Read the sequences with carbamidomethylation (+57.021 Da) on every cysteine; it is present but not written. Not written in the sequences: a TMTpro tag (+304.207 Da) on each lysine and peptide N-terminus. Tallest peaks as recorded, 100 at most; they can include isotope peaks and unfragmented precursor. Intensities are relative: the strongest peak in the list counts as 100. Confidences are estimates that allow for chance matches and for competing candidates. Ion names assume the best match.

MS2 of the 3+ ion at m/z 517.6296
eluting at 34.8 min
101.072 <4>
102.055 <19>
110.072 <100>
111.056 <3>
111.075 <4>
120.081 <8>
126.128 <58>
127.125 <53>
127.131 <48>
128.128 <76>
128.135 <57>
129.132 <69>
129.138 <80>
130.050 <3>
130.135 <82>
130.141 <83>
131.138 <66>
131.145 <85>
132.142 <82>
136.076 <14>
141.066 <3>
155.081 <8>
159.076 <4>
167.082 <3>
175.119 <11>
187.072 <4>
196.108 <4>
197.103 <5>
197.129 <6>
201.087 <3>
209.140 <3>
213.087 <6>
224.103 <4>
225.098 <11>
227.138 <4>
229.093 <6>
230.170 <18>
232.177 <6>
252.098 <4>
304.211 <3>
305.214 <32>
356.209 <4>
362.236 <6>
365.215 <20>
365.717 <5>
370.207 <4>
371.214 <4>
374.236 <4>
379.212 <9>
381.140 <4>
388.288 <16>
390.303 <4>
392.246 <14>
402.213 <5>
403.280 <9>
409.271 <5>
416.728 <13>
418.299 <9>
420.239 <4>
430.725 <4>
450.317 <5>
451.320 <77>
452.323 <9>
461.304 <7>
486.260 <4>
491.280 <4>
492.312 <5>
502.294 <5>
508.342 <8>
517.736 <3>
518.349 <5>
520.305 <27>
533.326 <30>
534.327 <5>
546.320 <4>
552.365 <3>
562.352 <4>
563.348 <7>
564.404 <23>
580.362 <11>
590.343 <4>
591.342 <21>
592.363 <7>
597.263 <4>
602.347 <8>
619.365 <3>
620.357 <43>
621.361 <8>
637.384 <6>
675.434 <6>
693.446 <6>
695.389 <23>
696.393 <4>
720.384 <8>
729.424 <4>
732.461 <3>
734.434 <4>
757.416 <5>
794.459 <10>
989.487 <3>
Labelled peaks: y1 at 451.320 | y2 at 580.362 | y3 at 695.389 | y4 at 794.459 | b1 at 418.299 | b2 at 533.326 | b3 at 620.357 | b4 at 757.416 | b4^2 at 379.212 | b6^2 at 486.260 | y2-18 at 562.352 | b3-18 at 602.347 | b4-18^2 at 370.207 | a1 at 390.303 | a3 at 592.363 | a4 at 729.424 | E immonium at 102.055 | H immonium at 110.072 | whole tag at 305.214 | tag reporter at 126.128 | tag reporter at 127.125 | tag reporter at 127.131 | tag reporter at 128.128 | tag reporter at 128.135 | tag reporter at 129.132 | tag reporter at 129.138 | tag reporter at 130.135 | tag reporter at 130.141 | tag reporter at 131.138 | tag reporter at 131.145 | tag reporter at 132.142 | H immonium M+1 at 111.075 | y1 M+1 at 452.323 | b2 M+1 at 534.327 | b3 M+1 at 621.361 | y3 M+1 at 696.393
Call: IDSHVDEK (0.99)
Modified residues: only the fixed ones
Chemical formula: C55[13C]14H113N13[15N]4O22
Calculated monoisotopic mass: 1549.8597 Da
Mass error: +4.7 ppm
Explained intensity: 74%
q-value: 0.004
Precursor neutral mass: 1549.867 Da
Residues the ladder does not order: none

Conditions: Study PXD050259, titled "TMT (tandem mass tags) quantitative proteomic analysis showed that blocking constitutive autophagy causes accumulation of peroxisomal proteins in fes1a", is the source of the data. The sample was sourced from Arabidopsis thaliana. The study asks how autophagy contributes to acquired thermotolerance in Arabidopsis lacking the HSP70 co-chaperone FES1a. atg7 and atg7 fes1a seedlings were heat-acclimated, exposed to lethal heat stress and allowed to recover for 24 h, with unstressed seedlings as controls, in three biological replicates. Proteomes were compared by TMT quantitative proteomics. Sample conditions: material: seedlings; medium: MS solid medium. The digesting enzyme was trypsin. Mass spectrometer Q Exactive HF, fragmentation HCD.